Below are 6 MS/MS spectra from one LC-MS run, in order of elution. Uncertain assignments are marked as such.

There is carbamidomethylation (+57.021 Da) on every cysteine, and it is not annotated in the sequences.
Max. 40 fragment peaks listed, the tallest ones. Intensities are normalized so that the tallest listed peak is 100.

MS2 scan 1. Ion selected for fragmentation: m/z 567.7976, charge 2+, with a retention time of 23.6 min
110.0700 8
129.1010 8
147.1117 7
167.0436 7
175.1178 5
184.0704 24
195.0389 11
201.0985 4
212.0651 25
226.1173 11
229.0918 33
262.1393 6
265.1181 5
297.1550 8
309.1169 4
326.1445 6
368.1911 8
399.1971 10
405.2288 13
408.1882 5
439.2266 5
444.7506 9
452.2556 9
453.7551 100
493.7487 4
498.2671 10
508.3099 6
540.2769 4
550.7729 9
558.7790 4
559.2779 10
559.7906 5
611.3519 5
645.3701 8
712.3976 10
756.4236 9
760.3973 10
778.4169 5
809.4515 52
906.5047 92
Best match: NNPPTIVHDK - very high
Monoisotopic mass: 1133.5829 Da | Share of listed intensity explained: 74% | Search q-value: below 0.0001 | Species: Homo sapiens
Marked peaks:
imm H 110.07
y1-18 129.10
y1 147.11
a2 201.10
b2-17 212.07
b2 229.09
y2 262.14
b3-17 309.12
b3 326.14
y3 399.20
y7^2 405.23
y8-18^2 444.75
y8^2 453.76
y4 498.27
internal PPTIV 508.31
p-17^2 559.28
y5 611.35
internal PPTIVH 645.37
y6 712.40
y7 809.45
y8 906.50

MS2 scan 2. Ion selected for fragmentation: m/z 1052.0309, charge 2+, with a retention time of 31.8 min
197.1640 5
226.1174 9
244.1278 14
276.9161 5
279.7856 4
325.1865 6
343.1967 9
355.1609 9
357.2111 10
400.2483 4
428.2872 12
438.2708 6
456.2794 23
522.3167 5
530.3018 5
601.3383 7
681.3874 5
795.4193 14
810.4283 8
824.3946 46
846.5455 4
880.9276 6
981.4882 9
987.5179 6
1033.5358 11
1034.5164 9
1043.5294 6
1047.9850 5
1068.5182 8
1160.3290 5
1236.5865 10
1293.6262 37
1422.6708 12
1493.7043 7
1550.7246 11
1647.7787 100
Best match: KDVLPGAEGPASGEGHAGNLAR - very high
Monoisotopic mass: 2102.0505 Da | Share of listed intensity explained: 82% | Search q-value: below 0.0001 | Species: Homo sapiens
Marked peaks:
b2-18 226.12
b2 244.13
b3-18 325.19
b3 343.20
internal PGAE 355.16
a4 428.29
b4-18 438.27
b4 456.28
y5 530.30
y6 601.34
b7 681.39
y8 795.42
b8 810.43
y18^2 824.39
y19^2 880.93
y10 981.49
p-17^2 1043.53
y11 1068.52
y14 1293.63
y15 1422.67
y16 1493.70
y17 1550.72
y18 1647.78

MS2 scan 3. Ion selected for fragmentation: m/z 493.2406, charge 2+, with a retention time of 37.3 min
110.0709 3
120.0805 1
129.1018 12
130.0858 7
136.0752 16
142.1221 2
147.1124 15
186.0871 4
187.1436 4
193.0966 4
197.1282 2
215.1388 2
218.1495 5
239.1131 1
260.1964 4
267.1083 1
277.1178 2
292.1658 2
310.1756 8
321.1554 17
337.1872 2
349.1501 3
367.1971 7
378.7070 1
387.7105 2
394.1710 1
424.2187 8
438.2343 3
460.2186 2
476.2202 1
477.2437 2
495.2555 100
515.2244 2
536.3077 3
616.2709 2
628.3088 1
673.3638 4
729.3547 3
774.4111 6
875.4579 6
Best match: TGAPPAPSCK - very low; TFPASGGGYK via the M+1 peak - very low
Marked peaks (best match):
y1-18 129.10
y1-17 130.09
y1 147.11
y6-18^2 321.16
internal APPA 337.19
y3 394.17
b5 424.22
b6-18 477.24
b6 495.26

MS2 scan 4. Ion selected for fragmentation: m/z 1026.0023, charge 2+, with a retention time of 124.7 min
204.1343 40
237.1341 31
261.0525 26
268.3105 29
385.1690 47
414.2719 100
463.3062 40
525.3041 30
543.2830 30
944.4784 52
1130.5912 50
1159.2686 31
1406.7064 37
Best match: DSLSLEFESVCLEQPIGK - high
Monoisotopic mass: 2049.9929 Da | Share of listed intensity explained: 56% | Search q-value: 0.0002 | Species: Homo sapiens
Marked peaks:
y2 204.13
b4-18 385.17
y4 414.27
y5-17 525.30
y10 1130.59
y12 1406.71

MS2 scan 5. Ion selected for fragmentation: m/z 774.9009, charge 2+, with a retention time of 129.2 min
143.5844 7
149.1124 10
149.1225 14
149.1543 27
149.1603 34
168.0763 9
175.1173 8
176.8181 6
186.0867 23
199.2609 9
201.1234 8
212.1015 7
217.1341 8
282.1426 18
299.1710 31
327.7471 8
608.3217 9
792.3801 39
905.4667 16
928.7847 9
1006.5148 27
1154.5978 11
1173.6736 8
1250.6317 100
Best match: QGLPFTIFQGGMPR - high
Monoisotopic mass: 1547.7919 Da | Share of listed intensity explained: 61% | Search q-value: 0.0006 | Species: Homo sapiens
Marked peaks:
b2-18 168.08
y1 175.12
b2 186.09
b3-17 282.14
b3 299.17
y7 792.38
y8 905.47
y9 1006.51
y11 1250.63

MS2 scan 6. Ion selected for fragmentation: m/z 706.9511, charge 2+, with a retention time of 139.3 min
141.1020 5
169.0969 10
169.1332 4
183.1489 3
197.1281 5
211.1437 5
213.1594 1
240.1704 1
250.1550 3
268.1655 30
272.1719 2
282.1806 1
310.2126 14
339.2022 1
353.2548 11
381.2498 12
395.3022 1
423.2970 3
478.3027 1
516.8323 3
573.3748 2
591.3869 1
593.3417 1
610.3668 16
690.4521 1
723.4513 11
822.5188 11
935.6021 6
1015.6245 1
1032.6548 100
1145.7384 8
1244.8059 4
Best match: APVLPLVLPLQPR - very high
Monoisotopic mass: 1411.8915 Da | Share of listed intensity explained: 99% | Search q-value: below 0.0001 | Species: Homo sapiens
Marked peaks:
a2 141.10
b2 169.10
internal PV-28 169.13
internal LP-28 183.15
internal PV 197.13
internal LP 211.14
internal VL 213.16
a3 240.17
b3-18 250.16
b3 268.17
y2 272.17
internal PVL 310.21
internal PLQ 339.20
a4 353.25
b4 381.25
internal VLPL 423.30
b5 478.30
y9^2 516.83
y10^2 573.37
b6 591.39
y5-17 593.34
y5 610.37
b7 690.45
y6 723.45
y7 822.52
y8 935.60
y9-17 1015.62
y9 1032.65
y10 1145.74
y11 1244.81

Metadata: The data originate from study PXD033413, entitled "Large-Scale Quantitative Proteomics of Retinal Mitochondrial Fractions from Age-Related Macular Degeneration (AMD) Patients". The material is from Homo sapiens. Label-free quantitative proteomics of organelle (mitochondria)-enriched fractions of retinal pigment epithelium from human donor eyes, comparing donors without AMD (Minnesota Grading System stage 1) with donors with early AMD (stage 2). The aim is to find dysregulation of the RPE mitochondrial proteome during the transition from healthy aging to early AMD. Digest: trypsin. Acquisition was done on Orbitrap Fusion Lumos.